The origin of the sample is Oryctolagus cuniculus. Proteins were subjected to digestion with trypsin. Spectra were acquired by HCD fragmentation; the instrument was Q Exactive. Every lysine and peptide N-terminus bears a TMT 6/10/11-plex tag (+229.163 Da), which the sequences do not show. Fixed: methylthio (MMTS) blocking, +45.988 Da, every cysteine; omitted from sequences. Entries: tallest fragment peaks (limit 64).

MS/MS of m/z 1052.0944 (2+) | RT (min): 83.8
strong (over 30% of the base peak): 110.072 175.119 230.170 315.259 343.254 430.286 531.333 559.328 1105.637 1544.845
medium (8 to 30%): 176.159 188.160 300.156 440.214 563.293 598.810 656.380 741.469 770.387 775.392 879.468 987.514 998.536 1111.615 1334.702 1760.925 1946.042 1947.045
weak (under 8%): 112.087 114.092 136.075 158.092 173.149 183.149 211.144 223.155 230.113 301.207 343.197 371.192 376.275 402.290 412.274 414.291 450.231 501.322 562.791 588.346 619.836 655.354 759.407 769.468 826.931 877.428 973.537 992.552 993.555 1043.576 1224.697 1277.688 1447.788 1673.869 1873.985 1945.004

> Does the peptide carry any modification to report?
Negative.

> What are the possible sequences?
LSEPLGGDLLGAYTQLAR
Conf.: strong
Competing matches: n/a

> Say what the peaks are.
230.17: whole tag; 559.33: b3; 343.25: b1; 430.29: b2; 1544.85: y15; 315.26: a1; 1105.64: y10; 175.12: y1; 531.33: a3; 998.54: b8; 1334.70: y13; 1760.93: y17; 879.47: y8; 440.21: internal-PLGGD; 656.38: b4; 1111.62: b9; 741.47: a5; 769.47: b5; 230.11: internal-TQ; 158.09: y1-NH3; 402.29: a2; 183.15: internal-PL-CO; 136.08: imm(Y); 1043.58: precursor-NH3^2+; 1673.87: y16; 343.20: internal-TQL; 112.09: imm(R-NH3); 1224.70: b10; 1277.69: y12; 412.27: b2-H2O; 993.56: y9 13C; 992.55: y9; 211.14: internal-PL; 588.35: y5; 1447.79: y14

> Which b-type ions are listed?
b1, b2, b3, b4, b5, b8, b9 and b10.